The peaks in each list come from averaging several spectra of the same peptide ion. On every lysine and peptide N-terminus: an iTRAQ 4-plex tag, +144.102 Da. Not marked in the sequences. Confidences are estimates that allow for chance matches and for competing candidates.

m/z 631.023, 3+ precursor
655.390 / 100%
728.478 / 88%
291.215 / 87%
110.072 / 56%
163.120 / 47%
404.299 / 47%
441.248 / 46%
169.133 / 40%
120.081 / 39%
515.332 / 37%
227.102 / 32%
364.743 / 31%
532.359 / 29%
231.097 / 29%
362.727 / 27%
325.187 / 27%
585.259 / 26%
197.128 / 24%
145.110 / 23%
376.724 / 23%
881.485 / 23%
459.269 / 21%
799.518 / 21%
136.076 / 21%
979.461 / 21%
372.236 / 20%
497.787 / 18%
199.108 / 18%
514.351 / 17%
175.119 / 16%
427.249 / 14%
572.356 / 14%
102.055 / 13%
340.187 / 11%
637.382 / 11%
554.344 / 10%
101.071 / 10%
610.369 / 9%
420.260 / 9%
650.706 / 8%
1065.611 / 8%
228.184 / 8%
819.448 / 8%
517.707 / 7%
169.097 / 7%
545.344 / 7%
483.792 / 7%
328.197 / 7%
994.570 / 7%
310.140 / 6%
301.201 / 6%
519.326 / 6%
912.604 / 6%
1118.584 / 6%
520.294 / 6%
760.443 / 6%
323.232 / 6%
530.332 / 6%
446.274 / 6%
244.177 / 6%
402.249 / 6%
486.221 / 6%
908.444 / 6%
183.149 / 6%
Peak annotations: y1 +K at 291.215, y2 +I at 404.299, y3 +Q at 532.359, y5 +PV at 728.478, y5^2 at 364.743, y6 +A at 799.518, y7 +L at 912.604, b1 +V at 244.177, b2 +G at 301.201, b3 +A at 372.236, b4 +S at 459.269, b5 +L at 572.356, b8 +T(ph)PE at 979.461, y3-H2O at 514.351, y3-NH3 at 515.332, b5-H2O at 554.344, b6-H3PO4 at 655.390, b8-H3PO4 at 881.485, b9-H3PO4 at 994.570, b10-H3PO4 at 1065.611, internal-AP at 169.097, internal-PV-CO at 169.133, internal-PV at 197.128, internal-PE-CO at 199.108, internal-PE at 227.102, internal-PVQ at 325.187, internal-PEL at 340.187, Imm-Q at 101.071, Imm-E at 102.055, tag ion at 145.110
What it could be: {"VGASLT(ph)PELAPVQIK": "99%"}
Elemental formula: C77[13C]6H144N19[15N]2O26P | Calculated monoisotopic mass: 1890.0471 Da | Explained intensity: 61%

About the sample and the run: Source species: Mus musculus. Fragmentation was done with HCD.